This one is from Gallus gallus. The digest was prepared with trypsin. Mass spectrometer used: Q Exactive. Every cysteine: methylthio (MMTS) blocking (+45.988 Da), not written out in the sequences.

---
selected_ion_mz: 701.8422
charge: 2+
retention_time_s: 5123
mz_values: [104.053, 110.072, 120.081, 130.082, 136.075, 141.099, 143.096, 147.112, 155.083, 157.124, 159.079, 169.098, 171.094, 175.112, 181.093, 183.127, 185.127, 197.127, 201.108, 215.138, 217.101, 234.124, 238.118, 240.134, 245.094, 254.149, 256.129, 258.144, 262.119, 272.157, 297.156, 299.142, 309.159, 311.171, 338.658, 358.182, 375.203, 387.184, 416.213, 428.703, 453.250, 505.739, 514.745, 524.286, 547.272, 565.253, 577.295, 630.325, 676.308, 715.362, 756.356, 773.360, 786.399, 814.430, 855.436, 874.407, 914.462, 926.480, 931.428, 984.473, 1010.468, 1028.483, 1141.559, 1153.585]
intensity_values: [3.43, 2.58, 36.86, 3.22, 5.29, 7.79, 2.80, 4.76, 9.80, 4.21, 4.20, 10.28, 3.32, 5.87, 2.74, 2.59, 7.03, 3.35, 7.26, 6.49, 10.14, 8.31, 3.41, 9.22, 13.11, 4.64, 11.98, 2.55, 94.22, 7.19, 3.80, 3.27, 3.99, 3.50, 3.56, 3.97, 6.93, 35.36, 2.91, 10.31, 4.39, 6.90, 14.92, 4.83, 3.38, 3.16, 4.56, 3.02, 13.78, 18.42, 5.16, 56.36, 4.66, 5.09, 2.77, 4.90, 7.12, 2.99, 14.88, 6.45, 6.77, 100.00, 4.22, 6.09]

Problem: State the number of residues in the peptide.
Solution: 13 residues long.

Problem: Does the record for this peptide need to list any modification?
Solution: No modification to report.

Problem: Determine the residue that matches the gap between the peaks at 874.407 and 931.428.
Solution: The separation is 57.021, consistent with glycine (G) at residue mass 57.021.

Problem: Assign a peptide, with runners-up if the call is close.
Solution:
- FNLPGTPPESMGR	very high

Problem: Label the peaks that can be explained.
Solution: 676.31 [y6]; 338.66 [y6++]; 773.36 [y7]; 387.18 [y7++]; 874.41 [y8]; 931.43 [y9]; 1028.48 [y10]; 514.75 [y10++]; 1141.56 [y11]; 262.12 [b2]; 375.20 [b3]; 630.33 [b6]; 428.70 [y8-H2O++]; 1010.47 [y10-H2O]; 505.74 [y10-H2O++]; 245.09 [b2-NH3]; 234.12 [a2]; 155.08 [int. PG]; 238.12 [int. PGT-H2O]; 256.13 [int. PGT]; 104.05 [immonium M]; 120.08 [immonium F]

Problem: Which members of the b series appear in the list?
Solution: b2, b3 and b6.

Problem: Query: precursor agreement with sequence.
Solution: The expected m/z is 701.8428, making the error -0.9 ppm.

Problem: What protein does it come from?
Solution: Rab GDP dissociation inhibitor (GDI1, A0A8V0XWE1), residues 56 to 68 (not unique: other genes encoding it, 1).